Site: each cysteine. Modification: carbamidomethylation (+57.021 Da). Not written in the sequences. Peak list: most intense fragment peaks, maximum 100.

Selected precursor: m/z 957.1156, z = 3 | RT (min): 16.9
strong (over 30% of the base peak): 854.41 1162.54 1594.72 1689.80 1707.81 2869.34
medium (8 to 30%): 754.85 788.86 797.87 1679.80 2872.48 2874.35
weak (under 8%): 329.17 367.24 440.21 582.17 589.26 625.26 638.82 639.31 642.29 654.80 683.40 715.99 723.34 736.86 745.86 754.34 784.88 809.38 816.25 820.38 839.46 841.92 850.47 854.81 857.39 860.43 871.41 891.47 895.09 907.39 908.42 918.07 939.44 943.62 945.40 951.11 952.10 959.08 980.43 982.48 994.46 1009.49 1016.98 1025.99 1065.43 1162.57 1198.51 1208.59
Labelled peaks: 723.34 y6 | 820.38 y7 +P | 994.46 y9 +SS | 1162.54 y11 +PA | 745.86 y14++ +QSI | 809.38 b7 | 654.80 b11++ | 754.34 b13++ +AQ | 1594.72 b14 +S | 797.87 b14++ | 1707.81 b15 +I | 854.41 b15++ | 736.86 y14-H2O++ | 589.26 b10-H2O++ | 788.86 b14-H2O++ | 1689.80 b15-H2O | 1016.98 b19-NH3++ | 1679.80 a15 | 951.11 precursor-H2O+++ | 2869.34 precursor | 440.21 PASSP internal
Peptide call: ALGYM[Oxidation]EKPCEIAQSIPASSPEDFNAK - 90%
PTMs: oxidation on M5
Formula: C124H193N31O43S2
Theoretical neutral mass: 2868.3310 Da
From protein: Methylmalonyl-CoA mutase (Amuc_1984, B2UNS9)
Position in protein: 79-104
Taxon: Akkermansia muciniphila
Order not shown by the fragments: A1-K7, P8-I11, P16-A17, E21-K26

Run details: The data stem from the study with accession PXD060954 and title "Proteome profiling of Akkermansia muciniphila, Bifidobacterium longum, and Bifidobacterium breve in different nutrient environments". Organism(s): Akkermansia muciniphila ATCC BAA-835. Sample details: strain: ATCC BAA-835; treatment: monoculture; medium: BHI base medium; material: cell pellet; time: 24 h. The digesting enzyme was trypsin. Spectra were acquired on timsTOF Pro.